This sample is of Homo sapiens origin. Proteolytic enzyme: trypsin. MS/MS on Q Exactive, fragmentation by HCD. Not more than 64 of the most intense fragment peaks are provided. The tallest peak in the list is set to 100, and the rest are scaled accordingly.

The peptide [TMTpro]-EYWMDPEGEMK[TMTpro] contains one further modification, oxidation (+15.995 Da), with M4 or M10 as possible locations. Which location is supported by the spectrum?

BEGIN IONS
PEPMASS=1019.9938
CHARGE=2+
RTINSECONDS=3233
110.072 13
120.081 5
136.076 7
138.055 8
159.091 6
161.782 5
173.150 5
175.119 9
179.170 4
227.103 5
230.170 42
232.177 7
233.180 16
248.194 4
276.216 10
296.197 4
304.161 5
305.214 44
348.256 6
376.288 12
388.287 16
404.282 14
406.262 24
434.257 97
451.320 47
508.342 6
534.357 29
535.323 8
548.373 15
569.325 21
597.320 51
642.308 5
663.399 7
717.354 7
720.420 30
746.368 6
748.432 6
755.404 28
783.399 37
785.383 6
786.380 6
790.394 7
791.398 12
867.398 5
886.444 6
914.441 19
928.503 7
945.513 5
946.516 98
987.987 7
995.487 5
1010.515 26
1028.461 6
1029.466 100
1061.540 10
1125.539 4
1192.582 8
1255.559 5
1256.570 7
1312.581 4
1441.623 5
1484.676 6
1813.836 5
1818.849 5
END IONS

On the basis of b4 at 914.441, y6 at 1010.515 and b5 at 1029.466, the site that fits is M10, not M4. Site = M10; peptide = [TMTpro]-EYWMDPEGEM[Oxidation]K[TMTpro].

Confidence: 99%
Ion assignments:
b5 1029.466
y6-CH4SO 946.516
b1 434.257
b2 597.320
y1 451.320
tag ion 305.214
b3 783.399
y4-CH4SO 720.420
y2-CH4SO 534.357
a3 755.404
y6 1010.515
a1 406.262
a2 569.325
b4 914.441
y7-CH4SO 1061.540
y8-CH4SO 1192.582
y3-CH4SO 663.399
y8 1256.570
Imm-Y 136.076
prec-CH4SO^2 987.987
Imm-W 159.091
a4 886.444
b9 1441.623
internal PE 227.103
b7 1255.559
b8 1312.581
y7 1125.539